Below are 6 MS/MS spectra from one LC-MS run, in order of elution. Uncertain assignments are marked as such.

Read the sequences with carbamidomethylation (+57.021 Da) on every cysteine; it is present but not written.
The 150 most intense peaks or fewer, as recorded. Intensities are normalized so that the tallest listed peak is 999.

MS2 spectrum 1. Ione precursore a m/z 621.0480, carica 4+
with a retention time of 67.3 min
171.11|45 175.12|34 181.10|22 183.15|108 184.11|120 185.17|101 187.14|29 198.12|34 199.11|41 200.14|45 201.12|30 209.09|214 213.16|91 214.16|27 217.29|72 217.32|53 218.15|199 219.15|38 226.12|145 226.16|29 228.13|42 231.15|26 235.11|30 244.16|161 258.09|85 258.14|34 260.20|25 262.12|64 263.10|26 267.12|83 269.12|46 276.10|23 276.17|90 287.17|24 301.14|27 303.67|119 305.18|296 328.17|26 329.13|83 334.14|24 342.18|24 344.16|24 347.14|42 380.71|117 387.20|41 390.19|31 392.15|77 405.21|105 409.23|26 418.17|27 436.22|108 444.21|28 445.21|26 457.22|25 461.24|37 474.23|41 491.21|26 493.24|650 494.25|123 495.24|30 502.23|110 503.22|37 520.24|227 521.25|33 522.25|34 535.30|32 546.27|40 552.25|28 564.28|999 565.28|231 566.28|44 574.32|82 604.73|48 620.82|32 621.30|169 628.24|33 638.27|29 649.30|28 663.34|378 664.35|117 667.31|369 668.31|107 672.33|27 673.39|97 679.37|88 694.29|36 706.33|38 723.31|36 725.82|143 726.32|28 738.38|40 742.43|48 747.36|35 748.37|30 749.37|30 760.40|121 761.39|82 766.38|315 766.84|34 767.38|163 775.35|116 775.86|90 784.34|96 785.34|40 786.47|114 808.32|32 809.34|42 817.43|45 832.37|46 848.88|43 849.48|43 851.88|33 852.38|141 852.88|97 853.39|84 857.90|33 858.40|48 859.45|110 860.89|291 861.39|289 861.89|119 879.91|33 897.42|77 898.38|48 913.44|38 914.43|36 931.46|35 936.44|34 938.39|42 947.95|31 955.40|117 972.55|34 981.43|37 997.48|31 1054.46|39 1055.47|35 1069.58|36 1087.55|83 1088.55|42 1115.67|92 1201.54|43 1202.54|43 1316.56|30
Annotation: no ion series assigned
Peptide matches: unidentified
Precursor neutral mass: 2480.163 Da

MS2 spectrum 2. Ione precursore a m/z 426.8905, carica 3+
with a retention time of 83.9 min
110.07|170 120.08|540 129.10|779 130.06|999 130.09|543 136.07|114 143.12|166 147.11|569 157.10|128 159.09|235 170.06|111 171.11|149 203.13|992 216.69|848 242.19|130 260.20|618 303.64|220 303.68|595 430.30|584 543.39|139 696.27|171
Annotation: no ion series assigned
Peptide matches: unassigned
Precursor neutral mass: 1277.650 Da

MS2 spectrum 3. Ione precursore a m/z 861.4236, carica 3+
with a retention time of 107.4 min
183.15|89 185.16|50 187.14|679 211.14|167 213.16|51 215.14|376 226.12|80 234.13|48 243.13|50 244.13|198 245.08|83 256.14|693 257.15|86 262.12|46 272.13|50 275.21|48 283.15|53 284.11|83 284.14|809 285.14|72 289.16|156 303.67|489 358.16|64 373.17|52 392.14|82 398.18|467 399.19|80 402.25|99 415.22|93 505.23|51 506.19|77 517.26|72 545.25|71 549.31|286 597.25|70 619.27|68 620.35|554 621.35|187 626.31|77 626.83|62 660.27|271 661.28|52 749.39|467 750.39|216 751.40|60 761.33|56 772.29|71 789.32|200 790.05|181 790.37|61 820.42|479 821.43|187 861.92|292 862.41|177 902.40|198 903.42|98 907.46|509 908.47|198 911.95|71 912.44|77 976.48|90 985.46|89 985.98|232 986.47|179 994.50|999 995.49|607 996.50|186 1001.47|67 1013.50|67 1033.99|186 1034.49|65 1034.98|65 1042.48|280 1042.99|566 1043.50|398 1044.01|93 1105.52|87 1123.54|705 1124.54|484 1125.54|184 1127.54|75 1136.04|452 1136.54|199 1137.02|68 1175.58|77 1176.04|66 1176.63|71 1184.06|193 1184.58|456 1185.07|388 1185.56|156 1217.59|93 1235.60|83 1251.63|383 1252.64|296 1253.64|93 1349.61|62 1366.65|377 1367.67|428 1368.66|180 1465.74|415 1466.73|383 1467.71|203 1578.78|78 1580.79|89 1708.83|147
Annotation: no ion series assigned
Peptide matches: not identified
Precursor neutral mass: 2581.249 Da

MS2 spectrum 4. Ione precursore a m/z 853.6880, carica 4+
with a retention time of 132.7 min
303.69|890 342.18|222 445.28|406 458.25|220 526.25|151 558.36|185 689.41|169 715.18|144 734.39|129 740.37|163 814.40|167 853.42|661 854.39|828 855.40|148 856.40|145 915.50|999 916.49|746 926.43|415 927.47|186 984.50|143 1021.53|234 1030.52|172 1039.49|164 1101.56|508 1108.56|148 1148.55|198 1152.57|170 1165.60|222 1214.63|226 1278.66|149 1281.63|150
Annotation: no ion series assigned
Peptide matches: unidentified
Precursor neutral mass: 3410.723 Da

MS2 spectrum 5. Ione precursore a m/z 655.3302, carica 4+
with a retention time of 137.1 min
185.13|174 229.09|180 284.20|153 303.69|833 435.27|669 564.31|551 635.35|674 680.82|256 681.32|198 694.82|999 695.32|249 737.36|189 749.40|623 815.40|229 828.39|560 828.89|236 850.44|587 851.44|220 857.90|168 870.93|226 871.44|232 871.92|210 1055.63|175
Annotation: no ion series assigned
Peptide matches: no reliable match
Precursor neutral mass: 2617.292 Da

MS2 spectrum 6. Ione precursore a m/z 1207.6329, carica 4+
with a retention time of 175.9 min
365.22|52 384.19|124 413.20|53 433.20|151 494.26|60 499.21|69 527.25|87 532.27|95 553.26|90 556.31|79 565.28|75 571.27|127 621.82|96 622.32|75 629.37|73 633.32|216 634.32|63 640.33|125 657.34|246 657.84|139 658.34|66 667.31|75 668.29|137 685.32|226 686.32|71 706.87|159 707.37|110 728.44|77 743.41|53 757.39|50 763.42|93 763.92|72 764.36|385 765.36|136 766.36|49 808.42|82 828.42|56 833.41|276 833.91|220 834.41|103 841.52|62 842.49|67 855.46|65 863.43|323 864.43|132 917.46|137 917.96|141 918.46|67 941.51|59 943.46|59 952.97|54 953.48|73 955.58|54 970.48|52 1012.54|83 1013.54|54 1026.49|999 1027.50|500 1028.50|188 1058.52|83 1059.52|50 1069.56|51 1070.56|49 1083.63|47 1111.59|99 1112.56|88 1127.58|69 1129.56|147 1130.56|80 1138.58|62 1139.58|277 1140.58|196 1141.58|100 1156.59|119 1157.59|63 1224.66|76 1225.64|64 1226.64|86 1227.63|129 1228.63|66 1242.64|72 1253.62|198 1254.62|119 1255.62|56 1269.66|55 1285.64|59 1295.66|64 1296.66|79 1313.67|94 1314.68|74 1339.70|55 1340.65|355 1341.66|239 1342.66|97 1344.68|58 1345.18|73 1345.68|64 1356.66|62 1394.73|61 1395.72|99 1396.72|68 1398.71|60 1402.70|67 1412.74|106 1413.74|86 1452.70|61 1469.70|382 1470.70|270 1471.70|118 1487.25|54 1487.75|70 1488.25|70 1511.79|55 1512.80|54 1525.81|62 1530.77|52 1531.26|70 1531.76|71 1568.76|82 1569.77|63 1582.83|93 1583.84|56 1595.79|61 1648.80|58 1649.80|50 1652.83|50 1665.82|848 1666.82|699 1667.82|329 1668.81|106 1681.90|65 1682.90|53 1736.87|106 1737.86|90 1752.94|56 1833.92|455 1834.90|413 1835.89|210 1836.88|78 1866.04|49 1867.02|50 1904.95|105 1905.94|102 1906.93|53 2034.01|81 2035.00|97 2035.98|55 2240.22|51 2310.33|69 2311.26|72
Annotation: no ion series assigned
Peptide matches: no confident match
Precursor neutral mass: 4826.502 Da

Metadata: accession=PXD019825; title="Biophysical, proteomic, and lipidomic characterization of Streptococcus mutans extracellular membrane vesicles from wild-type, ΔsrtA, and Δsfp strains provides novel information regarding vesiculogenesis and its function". The sample originates from Streptococcus mutans serotype C. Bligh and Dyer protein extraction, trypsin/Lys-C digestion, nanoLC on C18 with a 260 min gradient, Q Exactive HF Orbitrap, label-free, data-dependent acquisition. Sample conditions: material: cytoplasmic membrane; medium: Terleckyj defined medium; genotype: wild type. The enzyme used for digestion was trypsin. Spectra were acquired on Q Exactive HF.